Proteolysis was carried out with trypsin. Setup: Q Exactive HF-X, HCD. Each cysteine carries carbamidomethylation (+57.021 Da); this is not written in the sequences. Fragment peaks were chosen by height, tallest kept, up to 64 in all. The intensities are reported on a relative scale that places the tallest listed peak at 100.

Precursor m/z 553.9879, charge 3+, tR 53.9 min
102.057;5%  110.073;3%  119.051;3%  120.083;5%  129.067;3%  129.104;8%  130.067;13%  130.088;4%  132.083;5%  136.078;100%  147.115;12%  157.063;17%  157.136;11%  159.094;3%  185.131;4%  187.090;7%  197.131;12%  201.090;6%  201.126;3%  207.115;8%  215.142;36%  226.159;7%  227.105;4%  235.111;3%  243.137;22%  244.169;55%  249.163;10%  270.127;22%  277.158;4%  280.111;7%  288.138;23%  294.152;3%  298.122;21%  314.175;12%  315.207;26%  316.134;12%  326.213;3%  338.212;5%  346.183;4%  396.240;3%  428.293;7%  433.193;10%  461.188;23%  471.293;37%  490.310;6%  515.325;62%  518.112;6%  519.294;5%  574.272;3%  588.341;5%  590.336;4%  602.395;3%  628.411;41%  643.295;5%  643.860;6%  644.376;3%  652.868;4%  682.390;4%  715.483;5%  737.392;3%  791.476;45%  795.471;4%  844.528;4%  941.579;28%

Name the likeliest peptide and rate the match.
EILEAYPEIDKVLK
P(correct): 0.99

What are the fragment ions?
  136.078 immonium Y
  471.293 y_8^2
  215.142 a_2
  941.579 y_8
  243.137 b_2
  147.115 y_1
  314.175 internal LEA
  129.104 y_1-H2O
  643.860 y_11-H2O^2
  715.483 y_6
  102.057 a_1
  588.341 y_10^2
  338.212 b_3-H2O
  130.088 y_1-NH3
  652.868 y_11^2
  844.528 y_7
  682.390 internal PEIDKV
  602.395 y_5
Looks chimeric with: EWYLSIAPK, 2+, precursor 553.81. Ions: y_2 244.169, y_3 315.207, b_2 316.134, y_4 428.293, y_5 515.325, y_6 628.411, y_7 791.476